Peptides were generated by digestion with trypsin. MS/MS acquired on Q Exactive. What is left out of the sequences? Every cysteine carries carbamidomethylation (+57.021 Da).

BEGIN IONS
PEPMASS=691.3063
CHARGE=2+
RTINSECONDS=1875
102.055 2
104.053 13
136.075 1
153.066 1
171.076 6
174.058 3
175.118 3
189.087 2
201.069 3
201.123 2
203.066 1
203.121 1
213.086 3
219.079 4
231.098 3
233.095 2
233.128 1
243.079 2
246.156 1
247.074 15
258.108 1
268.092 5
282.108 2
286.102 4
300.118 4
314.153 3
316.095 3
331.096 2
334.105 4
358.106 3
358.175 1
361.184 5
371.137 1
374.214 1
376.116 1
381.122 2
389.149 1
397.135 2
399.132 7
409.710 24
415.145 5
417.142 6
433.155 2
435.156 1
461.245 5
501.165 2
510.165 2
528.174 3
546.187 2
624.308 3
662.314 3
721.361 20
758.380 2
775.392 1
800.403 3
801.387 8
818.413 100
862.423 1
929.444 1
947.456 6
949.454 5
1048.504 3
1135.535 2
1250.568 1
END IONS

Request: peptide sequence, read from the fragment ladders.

The neutral mass calculated from the precursor m/z 691.3063 and charge 2+ is 1380.598 Da.

y series (read from the C-terminus; start 19.018, water plus a proton):
y1 175.118: +156.100 = R
y2 246.156: +71.038 = A
y3 374.214: +128.058 = Q
y4 461.245: +87.031 = S
y5 624.308: +163.063 = Y
y6 721.361: +97.053 = P
y7 818.413: +97.052 = P
y8 947.456: +129.043 = E
y9 1048.504: +101.048 = T
y10 1135.535: +87.031 = S
y11 1250.568: +115.033 = D
From: last y ion; to: whole peptide (MH+); difference: 131.04 = M

b series from the N-terminal end, starting value H+ (1.007):
b2 247.074: +246.067 = a mass that would fit D + M
b3 334.105: +87.031 = S
b4 435.156: +101.051 = T

Assigned peptide MDSTEPPYSQAR, theoretical mass 1380.598 Da.

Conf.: very high, 99%
Fragment ions: 102.06 (imm E) | 104.05 (imm M) | 136.08 (imm Y) | 171.08 (int ST-H2O) | 175.12 (y1) | 189.09 (int ST) | 203.07 (int DS) | 213.09 (int TE-H2O) | 219.08 (a2) | 231.10 (int TE) | 246.16 (y2) | 247.07 (b2) | 316.10 (b3-H2O) | 334.11 (b3) | 358.18 (int PPY) | 361.18 (y6++) | 374.21 (y3) | 409.71 (y7++) | 417.14 (b4-H2O) | 433.16 (int DSTE) | 435.16 (b4) | 461.25 (y4) | 546.19 (b5-H2O) | 624.31 (y5) | 721.36 (y6) | 800.40 (y7-H2O) | 801.39 (y7-NH3) | 818.41 (y7) | 929.44 (y8-H2O) | 947.46 (y8) | 1048.50 (y9) | 1135.54 (y10) | 1250.57 (y11)